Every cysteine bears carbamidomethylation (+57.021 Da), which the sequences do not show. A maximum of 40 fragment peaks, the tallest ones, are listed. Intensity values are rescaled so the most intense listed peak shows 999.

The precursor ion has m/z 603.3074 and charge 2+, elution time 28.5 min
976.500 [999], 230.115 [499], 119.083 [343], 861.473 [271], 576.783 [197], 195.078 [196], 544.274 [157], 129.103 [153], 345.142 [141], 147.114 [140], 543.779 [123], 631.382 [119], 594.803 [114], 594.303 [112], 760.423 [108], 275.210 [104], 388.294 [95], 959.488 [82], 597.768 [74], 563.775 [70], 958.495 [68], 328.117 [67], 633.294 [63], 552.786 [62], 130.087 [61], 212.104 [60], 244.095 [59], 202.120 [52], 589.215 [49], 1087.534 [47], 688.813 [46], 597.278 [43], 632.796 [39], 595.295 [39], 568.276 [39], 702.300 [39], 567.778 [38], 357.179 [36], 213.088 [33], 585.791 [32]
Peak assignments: {"147.114": "y1+", "275.210": "y2+", "388.294": "y3+", "631.382": "y5+", "760.423": "y6+", "861.473": "y7+", "976.500": "y8+", "552.786": "y9++", "230.115": "b2+", "345.142": "b3+", "129.103": "y1-H2O+", "130.087": "y1-NH3+", "958.495": "y8-H2O+", "1087.534": "y9-NH3+", "543.779": "y9-H2O++", "544.274": "y9-NH3++", "212.104": "b2-H2O+", "213.088": "b2-NH3+", "328.117": "b3-NH3+", "202.120": "a2+", "594.303": "prec-H2O++", "244.095": "internal QD", "357.179": "internal NEL", "594.803": "prec-H2O++ M+1"}
Ranking:
1. TQDTENELKK - 99%
Calculated mass: 1204.5935 Da | Precursor error: +5.6 ppm | Explained intensity: 73% | Observed mass: 1204.600 Da

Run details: The origin of the sample is Homo sapiens. Fragmentation by HCD.